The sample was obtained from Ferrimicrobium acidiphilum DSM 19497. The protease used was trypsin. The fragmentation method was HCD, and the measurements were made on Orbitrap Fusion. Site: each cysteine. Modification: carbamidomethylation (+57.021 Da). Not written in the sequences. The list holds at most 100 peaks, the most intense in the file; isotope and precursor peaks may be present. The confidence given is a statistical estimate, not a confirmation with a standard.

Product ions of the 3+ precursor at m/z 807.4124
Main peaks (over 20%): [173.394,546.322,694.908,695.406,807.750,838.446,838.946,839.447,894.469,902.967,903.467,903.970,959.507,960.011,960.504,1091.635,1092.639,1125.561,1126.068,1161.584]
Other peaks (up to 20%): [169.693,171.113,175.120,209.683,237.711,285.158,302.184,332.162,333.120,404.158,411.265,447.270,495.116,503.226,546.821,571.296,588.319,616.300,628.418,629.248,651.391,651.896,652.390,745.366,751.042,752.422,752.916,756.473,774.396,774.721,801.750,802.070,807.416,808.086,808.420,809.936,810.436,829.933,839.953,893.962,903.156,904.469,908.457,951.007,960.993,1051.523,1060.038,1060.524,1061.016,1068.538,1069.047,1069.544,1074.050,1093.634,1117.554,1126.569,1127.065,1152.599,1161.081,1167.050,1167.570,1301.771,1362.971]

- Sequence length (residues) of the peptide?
  Its length is 21 residues.

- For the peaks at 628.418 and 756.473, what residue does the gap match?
  Between the peaks lies a gap of 128.055, matching glutamine (Q), for which the residue mass is 128.059.

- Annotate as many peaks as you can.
  171.113 b2
175.120 y1
285.158 b3
332.162 int(W[Dioxidation]L)
333.120 int(NW[Dioxidation])
404.158 int(ANW[Dioxidation])
447.270 y7 2+
503.226 b4
546.322 y9 2+
546.821 y9 2+ isotope
628.418 y5
651.391 y11 2+
651.896 y11 2+ isotope
694.908 y12 2+
695.406 y12 2+ isotope
752.422 y13 2+
756.473 y6
774.396 y20 3+
807.416 precursor 3+
807.750 precursor 3+ isotope
808.086 precursor 3+ 2nd isotope
808.420 precursor 3+ 3rd isotope
809.936 y14 2+
810.436 y14 2+ isotope
829.933 y15-NH3 2+
838.446 y15 2+
838.946 y15 2+ isotope
839.447 y15 2+ 2nd isotope
839.953 y15 2+ 3rd isotope
893.962 y16-H2O 2+
894.469 y16-H2O 2+ isotope
902.967 y16 2+
903.467 y16 2+ isotope
903.970 y16 2+ 2nd isotope
904.469 y16 2+ 3rd isotope
951.007 y17-NH3 2+
959.507 y17 2+
960.011 y17 2+ isotope
1060.038 y18-NH3 2+
1068.538 y18 2+
1069.047 y18 2+ isotope
1069.544 y18 2+ 2nd isotope
1091.635 y9
1092.639 y9 isotope
1093.634 y9 2nd isotope
1125.561 y19 2+
1126.068 y19 2+ isotope
1126.569 y19 2+ 2nd isotope
1127.065 y19 2+ 3rd isotope
1161.081 y20 2+
1301.771 y11

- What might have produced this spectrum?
  VANW[Dioxidation]LEGDDSPLPTHQLLNLR, probability 90%